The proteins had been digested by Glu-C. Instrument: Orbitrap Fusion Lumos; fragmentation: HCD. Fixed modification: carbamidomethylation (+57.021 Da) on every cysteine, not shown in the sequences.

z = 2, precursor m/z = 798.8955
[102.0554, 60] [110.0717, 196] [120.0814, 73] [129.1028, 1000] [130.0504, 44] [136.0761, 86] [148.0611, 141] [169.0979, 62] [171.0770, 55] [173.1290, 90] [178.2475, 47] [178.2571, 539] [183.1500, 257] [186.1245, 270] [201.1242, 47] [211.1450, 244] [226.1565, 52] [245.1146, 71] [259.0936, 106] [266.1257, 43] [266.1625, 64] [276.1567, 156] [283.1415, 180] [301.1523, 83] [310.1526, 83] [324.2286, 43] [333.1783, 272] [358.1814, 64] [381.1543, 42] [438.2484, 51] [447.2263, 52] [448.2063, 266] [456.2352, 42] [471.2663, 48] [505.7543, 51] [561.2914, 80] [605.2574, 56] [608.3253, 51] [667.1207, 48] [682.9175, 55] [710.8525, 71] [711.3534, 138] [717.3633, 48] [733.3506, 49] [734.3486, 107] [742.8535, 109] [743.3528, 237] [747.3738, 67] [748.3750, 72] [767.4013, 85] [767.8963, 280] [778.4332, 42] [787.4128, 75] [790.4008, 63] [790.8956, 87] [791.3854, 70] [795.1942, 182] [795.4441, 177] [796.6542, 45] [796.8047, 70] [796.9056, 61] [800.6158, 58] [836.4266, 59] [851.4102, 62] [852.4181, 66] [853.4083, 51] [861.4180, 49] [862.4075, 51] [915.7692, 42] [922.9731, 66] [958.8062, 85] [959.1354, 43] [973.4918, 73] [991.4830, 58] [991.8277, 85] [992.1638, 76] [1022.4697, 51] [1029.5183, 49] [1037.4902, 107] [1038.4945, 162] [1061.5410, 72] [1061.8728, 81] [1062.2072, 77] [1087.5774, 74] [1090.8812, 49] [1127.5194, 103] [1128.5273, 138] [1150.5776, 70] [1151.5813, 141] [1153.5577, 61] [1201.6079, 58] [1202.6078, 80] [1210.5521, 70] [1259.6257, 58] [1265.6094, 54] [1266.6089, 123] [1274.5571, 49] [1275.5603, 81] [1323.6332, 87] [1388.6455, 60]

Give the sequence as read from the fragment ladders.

The precursor is at m/z 798.8955, its charge is 2+, and its neutral mass is 1595.776 Da.

y series, C-terminal residue first, counted from water plus a proton (19.018):
y1 148.0611: +129.0433 = E
y2 276.1567: +128.0956 = K
y3 333.1783: +57.0216 = G
y4 447.2263: +114.0480 = N
y(n) 861.4180: +414.1917 = residues not identified by this step
Going from the last y ion to the whole peptide (MH+): 735.37 = residues not identified by this step

Stepping through the b ions from the N-terminus, beginning from a proton (1.007):
b2 211.1450: +210.1377 = maybe L/I + P; order not shown
b3 324.2286: +113.0836 = L/I
b4 471.2663: +147.0377 = M(+15.99)
b5 608.3253: +137.0590 = H
b7 851.4102: +243.0849 = maybe D + Q, or E + N, or G + W; order not shown
b8 1037.4902: +186.0800 = W
b9 1150.5776: +113.0874 = L/I

b 608.3253 plus y 861.4180 differs from the neutral mass plus two protons by 128.05 = Q
b 851.4102 plus y 861.4180 differs from the neutral mass plus two protons by 115.04 = D

Partial sequence: (210.1377 Da)LM[+15.9949]HQDWLNGKE. L is written for L/I.

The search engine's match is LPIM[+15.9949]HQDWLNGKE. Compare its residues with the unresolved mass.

LP accounts for the 210.1377 gap (calc. 210.137).
Total: 1595.777 Da calculated, 1595.776 Da from the precursor.

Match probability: 99%
Peak annotations:
148.0611: y1
276.1567: y2
333.1783: y3
447.2263: y4
861.4180: y7
211.1450: b2
324.2286: b3
471.2663: b4
608.3253: b5
851.4102: b7
1037.4902: b8
1150.5776: b9
130.0504: y1-H2O
733.3506: y12-H2O++
787.4128: b7-CH4SO
973.4918: b8-CH4SO
183.1500: a2
102.0554: Imm-E
110.0717: Imm-H
852.4181: b7 isotope